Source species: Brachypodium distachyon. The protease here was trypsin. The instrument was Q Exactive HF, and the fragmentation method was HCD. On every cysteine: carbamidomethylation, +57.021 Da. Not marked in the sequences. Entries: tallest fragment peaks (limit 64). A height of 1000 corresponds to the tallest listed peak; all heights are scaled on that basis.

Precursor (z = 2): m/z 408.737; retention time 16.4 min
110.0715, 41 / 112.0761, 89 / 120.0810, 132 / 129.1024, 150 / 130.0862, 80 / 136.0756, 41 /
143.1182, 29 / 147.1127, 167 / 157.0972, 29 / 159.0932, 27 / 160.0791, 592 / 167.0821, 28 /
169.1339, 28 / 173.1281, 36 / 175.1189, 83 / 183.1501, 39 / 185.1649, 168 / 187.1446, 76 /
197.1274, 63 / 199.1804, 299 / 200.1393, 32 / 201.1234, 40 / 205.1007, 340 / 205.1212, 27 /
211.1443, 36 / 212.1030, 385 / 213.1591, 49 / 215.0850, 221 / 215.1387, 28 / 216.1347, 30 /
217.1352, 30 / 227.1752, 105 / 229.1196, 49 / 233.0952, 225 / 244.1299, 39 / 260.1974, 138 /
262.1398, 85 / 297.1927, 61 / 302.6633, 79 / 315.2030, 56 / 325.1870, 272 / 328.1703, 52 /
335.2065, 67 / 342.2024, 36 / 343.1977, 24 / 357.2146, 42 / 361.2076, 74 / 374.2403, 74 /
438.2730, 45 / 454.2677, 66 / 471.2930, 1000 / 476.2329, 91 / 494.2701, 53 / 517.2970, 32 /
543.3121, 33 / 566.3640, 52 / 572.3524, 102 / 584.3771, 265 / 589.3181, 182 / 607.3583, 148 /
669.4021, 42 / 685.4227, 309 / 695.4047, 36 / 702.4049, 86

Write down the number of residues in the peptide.
Residue count: 7.

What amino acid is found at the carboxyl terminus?
K = lysine.

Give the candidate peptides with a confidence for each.
MTLPNIK
Posterior probability: 0.99

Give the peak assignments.
ion	m/z
y1-H2O	129.10
y1-NH3	130.09
y1	147.11
LP-CO internal	183.15
TL-CO internal	187.14
TL-H2O internal	197.13
a2	205.10
LP internal	211.14
PN internal	212.10
b2-H2O	215.09
TL internal	215.14
b2	233.10
y2	260.20
LPN internal	325.19
b3-H2O	328.17
y3-NH3	357.21
y3	374.24
LPNI internal	438.27
y4-NH3	454.27
y4	471.29
y5	584.38
y6	685.42